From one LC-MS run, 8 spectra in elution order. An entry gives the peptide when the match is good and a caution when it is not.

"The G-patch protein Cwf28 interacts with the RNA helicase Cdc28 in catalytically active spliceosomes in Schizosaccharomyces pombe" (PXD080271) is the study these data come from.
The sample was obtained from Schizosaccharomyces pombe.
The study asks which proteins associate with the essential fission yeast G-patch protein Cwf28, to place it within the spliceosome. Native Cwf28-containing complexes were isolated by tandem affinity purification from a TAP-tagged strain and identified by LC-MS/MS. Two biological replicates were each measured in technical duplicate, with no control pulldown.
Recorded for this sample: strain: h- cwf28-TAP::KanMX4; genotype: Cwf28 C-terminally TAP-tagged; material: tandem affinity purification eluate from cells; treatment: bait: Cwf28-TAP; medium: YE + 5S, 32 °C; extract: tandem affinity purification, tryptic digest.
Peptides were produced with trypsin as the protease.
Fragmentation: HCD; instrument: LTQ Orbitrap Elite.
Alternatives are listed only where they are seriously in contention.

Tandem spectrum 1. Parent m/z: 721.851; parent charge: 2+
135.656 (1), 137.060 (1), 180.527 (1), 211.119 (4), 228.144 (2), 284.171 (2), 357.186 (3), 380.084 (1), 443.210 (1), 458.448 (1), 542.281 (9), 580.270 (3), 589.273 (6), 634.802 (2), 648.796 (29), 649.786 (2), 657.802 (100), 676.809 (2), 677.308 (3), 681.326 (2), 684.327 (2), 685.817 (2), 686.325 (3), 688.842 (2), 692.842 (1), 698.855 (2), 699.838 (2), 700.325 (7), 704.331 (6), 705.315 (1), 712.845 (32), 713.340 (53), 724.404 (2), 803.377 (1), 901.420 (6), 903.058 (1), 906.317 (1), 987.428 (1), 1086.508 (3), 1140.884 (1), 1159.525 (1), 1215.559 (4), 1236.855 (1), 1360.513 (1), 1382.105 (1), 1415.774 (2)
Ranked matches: unassigned

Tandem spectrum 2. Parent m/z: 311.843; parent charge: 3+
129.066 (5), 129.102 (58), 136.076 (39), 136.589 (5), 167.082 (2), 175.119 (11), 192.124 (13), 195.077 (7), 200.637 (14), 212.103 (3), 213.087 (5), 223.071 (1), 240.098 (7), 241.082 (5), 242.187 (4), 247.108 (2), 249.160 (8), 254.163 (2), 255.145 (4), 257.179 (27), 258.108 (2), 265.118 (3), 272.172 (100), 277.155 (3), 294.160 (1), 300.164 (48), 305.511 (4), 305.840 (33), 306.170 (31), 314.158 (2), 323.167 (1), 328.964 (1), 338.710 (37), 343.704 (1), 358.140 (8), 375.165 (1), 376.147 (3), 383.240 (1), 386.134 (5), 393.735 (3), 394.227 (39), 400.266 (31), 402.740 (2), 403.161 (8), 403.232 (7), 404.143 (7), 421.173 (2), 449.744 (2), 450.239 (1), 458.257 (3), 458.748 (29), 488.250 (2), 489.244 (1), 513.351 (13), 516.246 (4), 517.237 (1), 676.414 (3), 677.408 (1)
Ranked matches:
#1 QQ(deam)YLKPR - 85%
#2 Q(deam)QYLKPR - 10%
Same sequence; the site is what is uncertain.
Peak annotations (best match):
immonium Y: 136.076
y2++: 136.589
y1: 175.119
y3-NH3++: 192.124
y3++: 200.637
b2-H2O: 240.098
b2-NH3: 241.082
int. LK: 242.187
int. YL-CO: 249.160
y2-H2O: 254.163
y2-NH3: 255.145
y4++: 257.179
b2: 258.108
y2: 272.172
int. YL: 277.155
precursor-H2O+++: 305.840
precursor-NH3+++: 306.170
b5-NH3++: 323.167
y5++: 338.710
y3-NH3: 383.240
y3: 400.266
b3-H2O: 403.161
y6++: 403.232
b3-NH3: 404.143
b3: 421.173
y4: 513.351
b4-H2O: 516.246
y5: 676.414

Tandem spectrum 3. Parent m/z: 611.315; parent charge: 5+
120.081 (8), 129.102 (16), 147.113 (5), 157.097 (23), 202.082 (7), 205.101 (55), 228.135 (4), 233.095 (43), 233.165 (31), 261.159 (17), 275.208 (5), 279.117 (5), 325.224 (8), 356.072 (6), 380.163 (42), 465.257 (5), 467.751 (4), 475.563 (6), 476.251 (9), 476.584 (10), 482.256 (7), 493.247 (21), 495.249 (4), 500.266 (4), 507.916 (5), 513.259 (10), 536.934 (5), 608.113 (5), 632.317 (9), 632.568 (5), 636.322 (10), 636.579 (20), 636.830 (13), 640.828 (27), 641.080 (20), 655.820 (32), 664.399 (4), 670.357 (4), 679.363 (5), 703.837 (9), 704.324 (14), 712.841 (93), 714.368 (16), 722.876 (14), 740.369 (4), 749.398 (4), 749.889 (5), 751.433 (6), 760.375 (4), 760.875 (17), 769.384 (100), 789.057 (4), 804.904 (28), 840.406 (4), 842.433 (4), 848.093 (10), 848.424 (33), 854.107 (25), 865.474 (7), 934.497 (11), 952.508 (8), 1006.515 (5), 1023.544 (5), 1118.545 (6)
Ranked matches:
#1 TMFLPVKPLESNSALNSQN(-nh3)EHTEVQKK - 15%
#2 TMFLPVKPLESNSALNSQ(-nh3)NEHTEVQKK - 10%
#3 TMFLPVKPLESNSALNSQNEHTEVQ(-nh3)KK - 10%
Same sequence; the site is what is uncertain.
Peak annotations (best match):
immonium F: 120.081
y1-H2O: 129.102
y1: 147.113
int. SN: 202.082
a2: 205.101
int. LN: 228.135
b2: 233.095
int. FL-CO: 233.165
int. FL: 261.159
y2: 275.208
int. MF: 279.117
int. PVK: 325.224
b3: 380.163
y12+++: 475.563
b4: 493.247
y13+++: 513.259
y14+++: 536.934
y11++: 655.820
int. PVKPLE: 664.399
b12-H2O++: 670.357
b12++: 679.363
y12-H2O++: 703.837
y12-NH3++: 704.324
y12++: 712.841
b13-NH3++: 714.368
b13++: 722.876
b14-H2O++: 749.398
b14-NH3++: 749.889
y13-H2O++: 760.375
y13-NH3++: 760.875
y13++: 769.384
y14++: 804.904
y15++: 848.424
y23+++: 854.107
y20++: 1118.545

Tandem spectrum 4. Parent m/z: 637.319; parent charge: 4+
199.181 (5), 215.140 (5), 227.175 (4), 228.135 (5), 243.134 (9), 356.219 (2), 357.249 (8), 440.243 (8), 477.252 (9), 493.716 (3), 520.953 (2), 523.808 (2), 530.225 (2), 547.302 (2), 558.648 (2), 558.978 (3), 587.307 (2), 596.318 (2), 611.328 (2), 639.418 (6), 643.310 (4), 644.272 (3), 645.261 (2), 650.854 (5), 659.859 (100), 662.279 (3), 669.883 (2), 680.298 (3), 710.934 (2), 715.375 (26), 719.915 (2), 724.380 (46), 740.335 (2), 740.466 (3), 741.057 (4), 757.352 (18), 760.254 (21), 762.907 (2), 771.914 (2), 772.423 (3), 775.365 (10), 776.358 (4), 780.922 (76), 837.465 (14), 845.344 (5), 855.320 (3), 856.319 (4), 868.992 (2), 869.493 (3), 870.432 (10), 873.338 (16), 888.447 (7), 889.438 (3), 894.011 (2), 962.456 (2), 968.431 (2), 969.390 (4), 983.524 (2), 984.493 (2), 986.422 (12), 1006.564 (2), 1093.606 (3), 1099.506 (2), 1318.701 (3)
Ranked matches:
#1 LNSS(ph)YDLLIEPQSHETPGKPLK - 50%
#2 LNS(ph)SYDLLIEPQSHETPGKPLK - 45%
Same sequence; the site is what is uncertain.
Peak annotations (best match):
int. LL-CO: 199.181
int. IE-CO: 215.140
int. LL: 227.175
b2: 228.135
int. IE: 243.134
int. LIE: 356.219
y3: 357.249
y12+++: 440.243
y14+++: 520.953
y10++: 547.302
y15+++: 558.648
y15+++ M+1: 558.978
y11++: 611.328
y6: 639.418
y12-H2O++: 650.854
y12++: 659.859
b6-H3PO4: 662.279
int. PQSHET: 680.298
y13-H2O++: 715.375
y13++: 724.380
y7: 740.466
b6: 760.254
y14-H2O++: 771.914
y14-H2O++ M+1: 772.423
b7-H3PO4: 775.365
y14++: 780.922
y15++: 837.465
a7: 845.344
b7-H2O: 855.320
b7-NH3: 856.319
b7: 873.338
b8-H3PO4: 888.447
y16++: 894.011
b8-NH3: 969.390
b8: 986.422
y9: 1006.564
y10: 1093.606
b9: 1099.506
y12: 1318.701

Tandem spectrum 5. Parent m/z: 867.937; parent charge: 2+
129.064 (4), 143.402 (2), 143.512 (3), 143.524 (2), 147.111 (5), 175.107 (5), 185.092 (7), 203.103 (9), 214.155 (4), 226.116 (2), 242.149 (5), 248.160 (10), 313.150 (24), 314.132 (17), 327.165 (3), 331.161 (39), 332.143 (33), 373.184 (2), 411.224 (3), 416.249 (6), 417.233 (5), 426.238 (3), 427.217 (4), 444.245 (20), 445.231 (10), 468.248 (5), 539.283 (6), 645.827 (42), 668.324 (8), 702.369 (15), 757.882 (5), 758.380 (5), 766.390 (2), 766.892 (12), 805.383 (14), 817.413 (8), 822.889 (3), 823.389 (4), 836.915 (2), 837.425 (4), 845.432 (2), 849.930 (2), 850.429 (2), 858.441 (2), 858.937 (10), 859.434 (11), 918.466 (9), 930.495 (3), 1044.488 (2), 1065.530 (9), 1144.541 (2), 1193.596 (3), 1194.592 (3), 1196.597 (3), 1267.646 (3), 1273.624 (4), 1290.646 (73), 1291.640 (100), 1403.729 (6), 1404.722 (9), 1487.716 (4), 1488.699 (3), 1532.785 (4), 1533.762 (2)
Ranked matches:
#1 TTQ(deam)LPQFLHEAGYTK - 98%
Peak annotations:
y1: 147.111
a2: 175.107
b2-H2O: 185.092
b2: 203.103
y2: 248.160
b3-H2O: 314.132
b3: 332.143
int. PQF: 373.184
y3: 411.224
a4: 417.233
b4-H2O: 427.217
b4: 445.231
y4: 468.248
y5: 539.283
y11++: 645.827
y6: 668.324
y12++: 702.369
y13-H2O++: 757.882
y13-NH3++: 758.380
y13++: 766.892
y7: 805.383
b7: 817.413
precursor-H2O++: 858.937
precursor-NH3++: 859.434
y8: 918.466
b8: 930.495
y9: 1065.530
y10: 1193.596
y10 M+1: 1194.592
b10: 1196.597
b11: 1267.646
y11-NH3: 1273.624
y11: 1290.646
y11 M+1: 1291.640
y12: 1403.729
y12 M+1: 1404.722
b13: 1487.716
y13: 1532.785

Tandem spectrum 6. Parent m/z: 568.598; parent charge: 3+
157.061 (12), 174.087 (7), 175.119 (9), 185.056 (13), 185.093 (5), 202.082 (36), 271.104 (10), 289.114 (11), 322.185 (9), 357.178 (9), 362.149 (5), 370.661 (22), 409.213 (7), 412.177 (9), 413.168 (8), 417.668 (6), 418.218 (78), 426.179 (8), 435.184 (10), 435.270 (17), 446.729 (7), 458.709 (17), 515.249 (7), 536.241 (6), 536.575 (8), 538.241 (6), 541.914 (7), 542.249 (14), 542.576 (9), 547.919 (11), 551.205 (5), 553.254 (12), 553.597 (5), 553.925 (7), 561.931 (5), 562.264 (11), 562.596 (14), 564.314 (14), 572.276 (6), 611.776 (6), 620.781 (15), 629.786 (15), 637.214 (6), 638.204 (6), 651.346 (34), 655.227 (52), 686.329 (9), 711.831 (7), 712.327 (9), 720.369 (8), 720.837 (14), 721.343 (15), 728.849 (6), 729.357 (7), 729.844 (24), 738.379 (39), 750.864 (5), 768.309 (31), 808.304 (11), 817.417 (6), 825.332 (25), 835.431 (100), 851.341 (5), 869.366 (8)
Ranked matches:
#1 SNSIDNLTPSSELFR and an aluminium ion in place of three protons (+23.958 Da), position not fixed by the fragments - 90%
Peak annotations:
a2: 174.087
y1: 175.119
b2-NH3: 185.056
int. PS: 185.093
b2: 202.082
b3-H2O: 271.104
b3: 289.114
y2: 322.185
y7-H2O++: 409.213
y7++: 418.218
y3: 435.270
precursor-H2O+++: 562.596
y4: 564.314
b6-H2O: 637.214
b6-NH3: 638.204
y5: 651.346
b6: 655.227
y6-H2O: 720.369
y6: 738.379
b7: 768.309
y7-H2O: 817.417
y7: 835.431
b8-H2O: 851.341
b8: 869.366

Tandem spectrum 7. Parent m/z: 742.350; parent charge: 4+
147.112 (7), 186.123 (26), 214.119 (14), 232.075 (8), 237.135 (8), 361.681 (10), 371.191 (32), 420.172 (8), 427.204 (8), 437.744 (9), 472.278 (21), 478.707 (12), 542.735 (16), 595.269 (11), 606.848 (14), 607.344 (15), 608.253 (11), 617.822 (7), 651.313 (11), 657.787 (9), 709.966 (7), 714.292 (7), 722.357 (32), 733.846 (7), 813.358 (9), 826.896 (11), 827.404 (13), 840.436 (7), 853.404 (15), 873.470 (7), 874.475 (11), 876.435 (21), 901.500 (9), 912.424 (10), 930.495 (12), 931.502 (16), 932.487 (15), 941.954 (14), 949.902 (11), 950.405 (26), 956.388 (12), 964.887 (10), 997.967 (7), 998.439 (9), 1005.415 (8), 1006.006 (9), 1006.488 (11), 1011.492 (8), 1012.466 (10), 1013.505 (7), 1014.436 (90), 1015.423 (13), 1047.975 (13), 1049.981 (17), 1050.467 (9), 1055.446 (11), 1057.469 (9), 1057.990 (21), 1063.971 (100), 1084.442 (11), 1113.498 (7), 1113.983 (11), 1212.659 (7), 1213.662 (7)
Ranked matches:
#1 VHTQGQAMCQMVFDHWQVVPGDPLDK - 99%
Peak annotations:
y1: 147.112
int. CQ: 232.075
b2: 237.135
b7++: 361.681
y7++: 371.191
b8++: 427.204
y4: 472.278
b9++: 478.707
b10++: 542.735
int. PGDPLD: 595.269
b11++: 608.253
b6: 651.313
b12++: 657.787
b7: 722.357
y14++: 826.896
y14++ M+1: 827.404
y8: 840.436
b8: 853.404
y15++: 876.435
y16++: 941.954
b16++: 950.405
b17-H2O++: 1005.415
y17++: 1006.006
b17++: 1014.436
b18-NH3++: 1055.446
b18++: 1063.971
b19++: 1113.498

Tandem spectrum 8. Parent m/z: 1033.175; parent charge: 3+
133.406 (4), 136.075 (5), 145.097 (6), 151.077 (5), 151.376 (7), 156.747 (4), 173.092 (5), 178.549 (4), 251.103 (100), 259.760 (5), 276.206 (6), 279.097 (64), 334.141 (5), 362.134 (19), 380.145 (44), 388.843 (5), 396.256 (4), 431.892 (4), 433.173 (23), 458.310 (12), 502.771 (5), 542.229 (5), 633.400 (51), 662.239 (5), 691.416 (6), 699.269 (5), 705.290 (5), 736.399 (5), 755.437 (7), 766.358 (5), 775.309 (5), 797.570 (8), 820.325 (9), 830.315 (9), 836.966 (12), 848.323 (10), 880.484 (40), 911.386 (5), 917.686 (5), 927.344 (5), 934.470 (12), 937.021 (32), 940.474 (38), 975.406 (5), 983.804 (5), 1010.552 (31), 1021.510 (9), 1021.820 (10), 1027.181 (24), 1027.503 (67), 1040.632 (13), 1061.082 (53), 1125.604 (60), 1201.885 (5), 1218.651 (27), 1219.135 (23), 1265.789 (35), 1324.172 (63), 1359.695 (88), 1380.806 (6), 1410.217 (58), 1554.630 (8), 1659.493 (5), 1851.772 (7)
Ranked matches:
#1 DYTAN(-nh3)GGWETFLSYEDPKQDILIGLLR - 70%
Peak annotations:
immonium Y: 136.075
int. TA-CO: 145.097
int. TA: 173.092
a2: 251.103
b2: 279.097
b3-H2O: 362.134
b3: 380.145
b4-H2O: 433.173
y4: 458.310
y11++: 633.400
b7: 662.239
y13++: 755.437
y7: 797.570
a8: 820.325
b8-H2O: 830.315
y14++: 836.966
b8: 848.323
y15++: 880.484
y16++: 937.021
y25+++: 940.474
y17++: 1010.552
precursor-H2O+++: 1027.181
precursor-NH3+++: 1027.503
y9: 1040.632
y18++: 1061.082
y19++: 1125.604
y20++: 1218.651
y11: 1265.789
y23++: 1324.172
y24++: 1359.695
y12: 1380.806
y25++: 1410.217